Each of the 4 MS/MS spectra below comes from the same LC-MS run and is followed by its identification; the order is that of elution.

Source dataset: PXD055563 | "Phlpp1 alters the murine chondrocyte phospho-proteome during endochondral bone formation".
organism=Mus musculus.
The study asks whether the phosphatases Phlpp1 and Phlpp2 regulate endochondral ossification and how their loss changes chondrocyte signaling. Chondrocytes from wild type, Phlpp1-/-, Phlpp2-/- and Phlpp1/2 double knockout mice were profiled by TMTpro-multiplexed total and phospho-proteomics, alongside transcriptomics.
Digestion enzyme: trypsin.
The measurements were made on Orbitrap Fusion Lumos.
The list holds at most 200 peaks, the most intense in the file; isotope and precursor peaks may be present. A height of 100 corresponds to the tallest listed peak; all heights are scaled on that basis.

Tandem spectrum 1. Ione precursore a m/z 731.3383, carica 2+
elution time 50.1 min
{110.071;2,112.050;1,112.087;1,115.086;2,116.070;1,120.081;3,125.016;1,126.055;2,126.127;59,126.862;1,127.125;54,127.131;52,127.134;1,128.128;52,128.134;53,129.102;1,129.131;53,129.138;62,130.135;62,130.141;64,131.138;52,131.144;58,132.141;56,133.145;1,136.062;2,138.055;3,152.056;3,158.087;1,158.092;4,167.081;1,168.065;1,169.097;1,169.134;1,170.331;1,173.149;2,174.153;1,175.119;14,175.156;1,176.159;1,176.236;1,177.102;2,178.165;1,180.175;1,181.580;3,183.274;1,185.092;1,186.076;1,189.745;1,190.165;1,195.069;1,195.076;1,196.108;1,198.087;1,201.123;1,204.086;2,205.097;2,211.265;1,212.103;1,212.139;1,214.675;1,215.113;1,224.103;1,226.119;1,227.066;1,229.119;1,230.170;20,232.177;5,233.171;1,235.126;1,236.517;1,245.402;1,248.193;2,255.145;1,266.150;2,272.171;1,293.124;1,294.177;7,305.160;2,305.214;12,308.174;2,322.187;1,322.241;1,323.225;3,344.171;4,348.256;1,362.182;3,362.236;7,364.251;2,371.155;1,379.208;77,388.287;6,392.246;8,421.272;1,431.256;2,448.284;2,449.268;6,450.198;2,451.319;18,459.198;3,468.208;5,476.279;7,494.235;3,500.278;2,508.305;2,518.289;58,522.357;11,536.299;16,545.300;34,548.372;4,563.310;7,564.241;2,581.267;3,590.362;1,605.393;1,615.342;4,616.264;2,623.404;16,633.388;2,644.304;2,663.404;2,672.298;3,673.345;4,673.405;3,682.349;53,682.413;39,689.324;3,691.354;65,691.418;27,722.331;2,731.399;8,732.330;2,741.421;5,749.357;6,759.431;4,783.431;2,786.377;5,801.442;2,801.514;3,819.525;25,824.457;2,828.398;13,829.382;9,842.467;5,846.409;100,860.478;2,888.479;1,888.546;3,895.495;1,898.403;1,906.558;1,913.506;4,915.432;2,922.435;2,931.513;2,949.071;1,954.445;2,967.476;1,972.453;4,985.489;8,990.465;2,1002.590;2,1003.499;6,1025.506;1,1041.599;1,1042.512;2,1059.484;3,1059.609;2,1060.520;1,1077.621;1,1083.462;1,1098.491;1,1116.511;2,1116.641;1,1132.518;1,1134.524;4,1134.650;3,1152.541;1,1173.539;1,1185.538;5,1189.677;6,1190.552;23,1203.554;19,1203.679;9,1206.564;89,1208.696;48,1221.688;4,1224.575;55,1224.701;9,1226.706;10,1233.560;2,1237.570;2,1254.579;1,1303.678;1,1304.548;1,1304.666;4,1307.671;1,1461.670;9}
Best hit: (tmtpro)-SGS(ph)PPASDGFR 99%
Mods: a TMTpro tag on the N-terminus and phosphorylation on S3
Calculated mass: 1460.6622 Da
Precursor error: -0.1 ppm
Source protein: Ubiquitin carboxyl-terminal hydrolase 53 (Usp53, P15975)
Observed mass: 1460.662 Da
Order taken from the database: P5-A6
Explained peaks:
- y1, 175.119
- y2, 322.187
- y3, 379.208
- y4, 494.235
- y5, 581.267
- y7, 749.357
- y8, 846.409
- b1, 392.246
- b2, 449.268
- b3, 616.264
- b8, 1083.462
- y1-NH3, 158.092
- y2-NH3, 305.160
- y3-NH3, 362.182
- y5-NH3, 564.241
- y8-H2O, 828.398
- y8-NH3, 829.382
- y9-H3PO4, 915.432
- y10-H3PO4, 972.453
- b2-H2O, 431.256
- b3-H3PO4, 518.289
- b4-H3PO4, 615.342
- b6-H3PO4, 783.431
- b8-H3PO4, 985.489
- b9-H3PO4, 1042.512
- a1, 364.251
- a2, 421.272
- prec-H3PO4 2+, 682.349
- prec-H2O 2+, 722.331
- prec, 1461.670
- internal PPA, 266.150
- internal PASD, 371.155
- internal PPASD, 468.208
- imm R-NH3, 112.087
- imm F, 120.081
- whole tag, 305.214
- reporter, 126.127
- reporter, 127.125
- reporter, 127.131
- reporter, 127.134
- reporter, 128.128
- reporter, 128.134
- reporter, 129.131
- reporter, 129.138
- reporter, 130.135
- reporter, 130.141
- reporter, 131.138
- reporter, 131.144
- reporter, 132.141
- reporter, 133.145

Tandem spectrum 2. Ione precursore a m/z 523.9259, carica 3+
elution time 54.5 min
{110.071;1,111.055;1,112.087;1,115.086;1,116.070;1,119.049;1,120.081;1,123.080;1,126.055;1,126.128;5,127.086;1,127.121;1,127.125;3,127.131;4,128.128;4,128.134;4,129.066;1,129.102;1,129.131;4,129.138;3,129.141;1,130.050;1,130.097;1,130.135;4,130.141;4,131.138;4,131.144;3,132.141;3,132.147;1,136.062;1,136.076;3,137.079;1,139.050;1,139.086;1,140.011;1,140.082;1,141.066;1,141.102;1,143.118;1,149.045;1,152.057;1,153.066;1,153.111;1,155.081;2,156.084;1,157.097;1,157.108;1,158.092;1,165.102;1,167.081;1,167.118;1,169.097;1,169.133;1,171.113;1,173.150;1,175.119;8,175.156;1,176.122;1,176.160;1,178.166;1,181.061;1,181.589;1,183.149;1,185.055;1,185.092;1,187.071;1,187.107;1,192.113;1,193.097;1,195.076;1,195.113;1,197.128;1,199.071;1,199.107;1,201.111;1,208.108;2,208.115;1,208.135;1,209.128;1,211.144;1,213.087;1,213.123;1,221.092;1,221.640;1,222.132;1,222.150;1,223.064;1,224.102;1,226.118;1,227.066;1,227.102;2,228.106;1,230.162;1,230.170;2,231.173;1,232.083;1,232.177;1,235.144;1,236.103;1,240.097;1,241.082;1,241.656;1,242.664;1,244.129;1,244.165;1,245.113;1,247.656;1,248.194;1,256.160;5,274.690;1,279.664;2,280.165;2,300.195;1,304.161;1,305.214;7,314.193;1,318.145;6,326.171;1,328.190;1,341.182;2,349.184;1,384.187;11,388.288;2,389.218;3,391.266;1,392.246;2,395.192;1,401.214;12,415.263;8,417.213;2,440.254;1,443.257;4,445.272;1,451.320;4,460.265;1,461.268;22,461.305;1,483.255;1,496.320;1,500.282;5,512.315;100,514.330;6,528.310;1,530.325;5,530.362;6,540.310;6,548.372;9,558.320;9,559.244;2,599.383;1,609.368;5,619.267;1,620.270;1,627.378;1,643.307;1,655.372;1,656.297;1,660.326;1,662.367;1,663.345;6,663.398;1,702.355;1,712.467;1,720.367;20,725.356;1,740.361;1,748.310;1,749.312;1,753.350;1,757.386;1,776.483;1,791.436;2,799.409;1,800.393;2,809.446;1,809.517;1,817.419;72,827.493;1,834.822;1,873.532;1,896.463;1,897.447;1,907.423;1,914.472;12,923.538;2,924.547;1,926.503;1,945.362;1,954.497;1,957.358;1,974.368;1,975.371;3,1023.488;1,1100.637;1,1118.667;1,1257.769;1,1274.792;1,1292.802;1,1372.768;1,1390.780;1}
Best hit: (tmtpro)-SS(ph)PPPGYVPER 98%
Mods: a TMTpro tag on the N-terminus and phosphorylation on S2
Calculated mass: 1568.7561 Da
Precursor error: -0.1 ppm
Source protein: Mitogen-activated protein kinase kinase kinase 3 (Map3k3, Q61084)
Observed mass: 1568.756 Da
Order taken from the database: none
Explained peaks:
- y1, 175.119
- y2, 304.161
- y3, 401.214
- y3 2+, 201.111
- y4, 500.282
- y5, 663.345
- y6, 720.367
- y7, 817.419
- y8, 914.472
- b1, 392.246
- b2, 559.244
- b3, 656.297
- b4, 753.350
- b6, 907.423
- y1-H2O, 157.108
- y1-NH3, 158.092
- y3-NH3, 384.187
- y4-NH3, 483.255
- y6-H2O, 702.355
- y7-H2O, 799.409
- y7-NH3, 800.393
- y8-H2O, 896.463
- y8-NH3, 897.447
- b2-H3PO4, 461.268
- b3-H3PO4, 558.320
- b4-H3PO4, 655.372
- b6-H3PO4, 809.446
- a4, 725.356
- internal PG-CO, 127.086
- internal PG, 155.081
- internal PP-CO, 167.118
- internal VP-CO, 169.133
- internal GY-CO, 193.097
- internal PP, 195.113
- internal VP, 197.128
- internal PE-CO, 199.107
- internal GY, 221.092
- internal PE, 227.102
- internal PGY, 318.145
- internal VPE, 326.171
- internal PPPG, 349.184
- internal PGYV, 417.213
- internal PGYVPE, 643.307
- imm R-NH3, 112.087
- imm Y, 136.076
- whole tag, 305.214
- reporter, 126.128
- reporter, 127.121
- reporter, 127.125
- reporter, 127.131
- reporter, 128.128
- reporter, 128.134
- reporter, 129.131
- reporter, 129.138
- reporter, 129.141
- reporter, 130.135
- reporter, 130.141
- reporter, 131.138
- reporter, 131.144
- reporter, 132.141
- reporter, 132.147
- imm Y M+1, 137.079
- internal PG M+1, 156.084
- y1 M+1, 176.122
- internal PE M+1, 228.106

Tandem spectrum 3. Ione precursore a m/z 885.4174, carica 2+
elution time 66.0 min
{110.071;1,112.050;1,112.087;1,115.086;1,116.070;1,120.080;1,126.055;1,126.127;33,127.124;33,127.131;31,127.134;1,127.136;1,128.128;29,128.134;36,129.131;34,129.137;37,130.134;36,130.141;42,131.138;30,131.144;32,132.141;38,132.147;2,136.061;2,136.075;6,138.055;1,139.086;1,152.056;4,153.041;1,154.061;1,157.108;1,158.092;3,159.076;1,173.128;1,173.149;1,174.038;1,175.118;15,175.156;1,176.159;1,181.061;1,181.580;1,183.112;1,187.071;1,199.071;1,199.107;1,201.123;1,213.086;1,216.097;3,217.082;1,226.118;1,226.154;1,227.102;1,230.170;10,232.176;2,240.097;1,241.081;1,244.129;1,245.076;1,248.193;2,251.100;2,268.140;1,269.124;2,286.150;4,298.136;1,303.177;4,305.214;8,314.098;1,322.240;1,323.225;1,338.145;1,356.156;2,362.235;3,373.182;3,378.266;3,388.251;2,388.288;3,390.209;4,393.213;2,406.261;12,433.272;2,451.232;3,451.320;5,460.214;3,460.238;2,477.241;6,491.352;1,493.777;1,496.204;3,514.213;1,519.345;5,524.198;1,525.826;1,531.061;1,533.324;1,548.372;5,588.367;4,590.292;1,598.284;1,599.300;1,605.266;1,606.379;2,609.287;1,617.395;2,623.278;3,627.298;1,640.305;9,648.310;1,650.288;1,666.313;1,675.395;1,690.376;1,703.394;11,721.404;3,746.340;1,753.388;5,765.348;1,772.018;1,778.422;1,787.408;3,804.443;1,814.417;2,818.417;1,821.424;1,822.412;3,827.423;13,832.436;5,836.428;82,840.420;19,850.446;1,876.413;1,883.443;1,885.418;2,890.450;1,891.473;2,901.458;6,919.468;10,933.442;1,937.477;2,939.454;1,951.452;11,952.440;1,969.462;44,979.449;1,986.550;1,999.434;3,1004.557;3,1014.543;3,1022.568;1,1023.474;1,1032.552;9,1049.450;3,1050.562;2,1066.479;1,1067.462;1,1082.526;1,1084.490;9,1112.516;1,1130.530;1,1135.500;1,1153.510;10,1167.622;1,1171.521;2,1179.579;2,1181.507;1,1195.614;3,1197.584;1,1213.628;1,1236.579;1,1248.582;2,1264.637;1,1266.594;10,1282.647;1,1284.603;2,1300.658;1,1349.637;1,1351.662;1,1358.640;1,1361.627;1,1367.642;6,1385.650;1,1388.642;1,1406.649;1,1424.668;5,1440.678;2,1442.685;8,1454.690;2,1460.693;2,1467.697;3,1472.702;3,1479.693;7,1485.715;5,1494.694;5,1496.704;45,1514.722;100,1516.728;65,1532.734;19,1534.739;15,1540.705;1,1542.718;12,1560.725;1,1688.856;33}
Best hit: (tmtpro)-TLS(ph)DESIYSSQR 99%
Mods: a TMTpro tag on the N-terminus and phosphorylation on S3
Calculated mass: 1768.8205 Da
Precursor error: -0.2 ppm
Source protein: Signal-induced proliferation-associated 1-like protein 1 (Sipa1l1, Q8C0T5)
Observed mass: 1768.820 Da
Order taken from the database: none
Explained peaks:
- y1, 175.118
- y2, 303.177
- y3, 390.209
- y4, 477.241
- y5, 640.305
- y6, 753.388
- y7, 840.420
- y8, 969.462
- y9, 1084.490
- b1, 406.261
- b2, 519.345
- b7, 1130.530
- y1-H2O, 157.108
- y1-NH3, 158.092
- y2-NH3, 286.150
- y3-NH3, 373.182
- y4-NH3, 460.214
- y5-NH3, 623.278
- y7-H2O, 822.412
- y8-H2O, 951.452
- y8-NH3, 952.440
- y9-H2O, 1066.479
- y9-NH3, 1067.462
- y10-H3PO4, 1153.510
- y11-H3PO4, 1266.594
- b3-H3PO4, 588.367
- b4-H3PO4, 703.394
- b5-H3PO4, 832.436
- b6-H3PO4, 919.468
- b6-H2O, 999.434
- b7-H3PO4, 1032.552
- b7-H2O, 1112.516
- b8-H3PO4, 1195.614
- b9-H3PO4, 1282.647
- a1, 378.266
- a2, 491.352
- prec-H3PO4 2+, 836.428
- prec-H2O 2+, 876.413
- prec 2+, 885.418
- internal SI-CO, 173.128
- internal SI-H2O, 183.112
- internal ES-H2O, 199.071
- internal SI, 201.123
- internal SQ, 216.097
- internal ES, 217.082
- internal DE, 245.076
- internal YS, 251.100
- imm R-NH3, 112.087
- imm Y, 136.075
- whole tag, 305.214
- reporter, 126.127
- reporter, 127.124
- reporter, 127.131
- reporter, 127.134
- reporter, 127.136
- reporter, 128.128
- reporter, 128.134
- reporter, 129.131
- reporter, 129.137
- reporter, 130.134
- reporter, 130.141
- reporter, 131.138
- reporter, 131.144
- reporter, 132.141
- reporter, 132.147

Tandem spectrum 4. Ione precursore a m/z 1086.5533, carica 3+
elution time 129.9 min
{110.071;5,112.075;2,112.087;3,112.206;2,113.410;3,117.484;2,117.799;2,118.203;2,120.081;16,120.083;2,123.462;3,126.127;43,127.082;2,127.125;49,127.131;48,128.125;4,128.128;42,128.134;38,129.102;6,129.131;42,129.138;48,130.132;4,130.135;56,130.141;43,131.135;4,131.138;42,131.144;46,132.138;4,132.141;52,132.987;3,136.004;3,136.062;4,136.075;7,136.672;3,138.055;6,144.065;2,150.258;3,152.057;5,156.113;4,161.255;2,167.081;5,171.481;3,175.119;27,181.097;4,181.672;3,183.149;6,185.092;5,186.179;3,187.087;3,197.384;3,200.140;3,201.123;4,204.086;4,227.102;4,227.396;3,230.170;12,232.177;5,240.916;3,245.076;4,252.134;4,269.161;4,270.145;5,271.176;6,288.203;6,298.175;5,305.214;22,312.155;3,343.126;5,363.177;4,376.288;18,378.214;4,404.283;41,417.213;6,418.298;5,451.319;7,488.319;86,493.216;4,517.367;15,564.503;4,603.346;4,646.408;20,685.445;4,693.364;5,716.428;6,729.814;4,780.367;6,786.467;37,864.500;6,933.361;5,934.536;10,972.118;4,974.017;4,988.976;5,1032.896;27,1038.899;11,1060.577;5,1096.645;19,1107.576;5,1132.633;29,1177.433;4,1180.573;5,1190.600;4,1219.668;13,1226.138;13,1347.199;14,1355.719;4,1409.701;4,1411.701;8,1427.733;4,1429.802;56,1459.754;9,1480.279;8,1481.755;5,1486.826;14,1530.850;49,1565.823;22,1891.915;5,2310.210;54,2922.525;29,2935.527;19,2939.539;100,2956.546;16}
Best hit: (tmtpro)-VLEAS(ph)PGRPSSM(ox)DTPLSPTAFIDSILR 98%
Mods: a TMTpro tag on the N-terminus, phosphorylation on S5 and oxidation on M12
Calculated mass: 3256.6375 Da
Precursor error: +0.2 ppm
Source protein: Heat shock factor protein 1 (Hsf1, P38532)
Observed mass: 3256.638 Da
Order taken from the database: A4-D13, P15-L16, P18-T19, A20-F21, S24-I25
Explained peaks:
- y1, 175.119
- y2, 288.203
- y4, 488.319
- y5, 603.346
- y6, 716.428
- y8, 934.536
- y10, 1132.633
- y11, 1219.668
- y13, 1429.802
- y14, 1530.850
- b1, 404.283
- b2, 517.367
- b3, 646.408
- y2-NH3, 271.176
- y22-CH4SO, 2310.210
- b5-H3PO4, 786.467
- b8-H3PO4, 1096.645
- a1, 376.288
- internal PS-H2O, 167.081
- internal PS, 185.092
- internal LS, 201.123
- internal PTA-H2O, 252.134
- internal PTA, 270.145
- internal PLS, 298.175
- internal PTAF, 417.213
- imm R-NH3, 112.087
- imm F, 120.081
- whole tag, 305.214
- reporter, 126.127
- reporter, 127.125
- reporter, 127.131
- reporter, 128.125
- reporter, 128.128
- reporter, 128.134
- reporter, 129.131
- reporter, 129.138
- reporter, 130.132
- reporter, 130.135
- reporter, 130.141
- reporter, 131.135
- reporter, 131.138
- reporter, 131.144
- reporter, 132.138
- reporter, 132.141